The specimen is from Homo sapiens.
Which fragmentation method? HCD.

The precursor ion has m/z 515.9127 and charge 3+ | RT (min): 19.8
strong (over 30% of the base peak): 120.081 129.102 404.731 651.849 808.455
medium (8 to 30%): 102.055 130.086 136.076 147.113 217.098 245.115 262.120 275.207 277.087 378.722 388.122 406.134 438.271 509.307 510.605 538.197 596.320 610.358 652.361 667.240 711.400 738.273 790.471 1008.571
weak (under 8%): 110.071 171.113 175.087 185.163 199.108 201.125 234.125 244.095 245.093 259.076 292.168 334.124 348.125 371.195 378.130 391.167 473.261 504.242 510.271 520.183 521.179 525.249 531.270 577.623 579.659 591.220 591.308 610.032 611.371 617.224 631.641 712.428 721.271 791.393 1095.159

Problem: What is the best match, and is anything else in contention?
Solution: FNEM(ox)EAPTTAYKK, very strong, 99%

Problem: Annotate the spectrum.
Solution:
120.081 immonium F
808.455 y7+
129.102 y1-H2O+
404.731 y7++
610.358 y5+
667.240 b5+
711.400 y6+
102.055 immonium E
136.076 immonium Y
538.197 b4+
147.113 y1+
438.271 y3+
275.207 y2+
262.120 b2+
738.273 b6+
509.307 y4+
277.087 EM(ox) internal
130.086 y1-NH3+
391.167 b3+
259.076 EM(ox)-H2O internal
245.093 b2-NH3+
292.168 YK internal
244.095 NE internal
371.195 APTT internal
199.108 PT internal
171.113 PT-CO internal
234.125 a2+
520.183 b4-H2O+

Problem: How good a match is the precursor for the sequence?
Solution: The calculated m/z is 515.9133, so the error is -1.2 ppm.

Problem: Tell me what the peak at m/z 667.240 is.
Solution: The peak at m/z 667.240 is the ion b5+, which here means the first 5 residues (FNEME), charge 1+.

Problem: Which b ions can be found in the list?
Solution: b2, b3, b4, b5 and b6.

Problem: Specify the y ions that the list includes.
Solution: y1, y2, y3, y4, y5, y6 and y7.